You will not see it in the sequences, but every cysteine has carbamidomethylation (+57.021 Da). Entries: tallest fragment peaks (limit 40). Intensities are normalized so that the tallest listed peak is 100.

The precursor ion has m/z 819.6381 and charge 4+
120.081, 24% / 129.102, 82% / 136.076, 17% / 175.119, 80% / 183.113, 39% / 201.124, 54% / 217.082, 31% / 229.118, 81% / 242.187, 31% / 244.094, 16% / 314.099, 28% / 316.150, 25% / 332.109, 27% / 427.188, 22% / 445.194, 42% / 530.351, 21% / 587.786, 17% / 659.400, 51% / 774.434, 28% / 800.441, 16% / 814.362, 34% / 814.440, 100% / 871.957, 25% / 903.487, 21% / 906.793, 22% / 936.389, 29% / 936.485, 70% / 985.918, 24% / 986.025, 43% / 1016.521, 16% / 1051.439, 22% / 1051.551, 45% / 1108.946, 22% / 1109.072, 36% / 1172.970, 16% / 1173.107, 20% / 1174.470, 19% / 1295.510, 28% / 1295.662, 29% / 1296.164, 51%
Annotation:
175.119: y1 +R
229.118: b2 +LD
316.150: b3 +S
445.194: b4 +E
427.188: b4-H2O
201.124: a2
314.099: int(DSE-H2O)
332.109: int(DSE)
136.076: imm Y
Peptide: LDSELKNMQDMVEDYRNKYEDEINKR
How sure: about even
Precursor neutral mass: 3274.523 Da

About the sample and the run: Sample species: Homo sapiens. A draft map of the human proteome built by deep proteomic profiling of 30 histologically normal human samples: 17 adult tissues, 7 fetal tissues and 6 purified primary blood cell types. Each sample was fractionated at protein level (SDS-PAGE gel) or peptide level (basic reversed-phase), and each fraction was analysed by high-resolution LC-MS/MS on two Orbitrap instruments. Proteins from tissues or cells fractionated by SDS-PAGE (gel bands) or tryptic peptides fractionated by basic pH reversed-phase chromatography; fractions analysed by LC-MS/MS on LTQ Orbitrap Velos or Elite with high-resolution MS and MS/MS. Experimental condition: clinical group: histologically normal; time: adult; material: lung; extract: SDS-PAGE gel protein fractionation; method: gel fractionation, LTQ Orbitrap Elite; fraction: 21. The protease used was trypsin. Fragmented by HCD.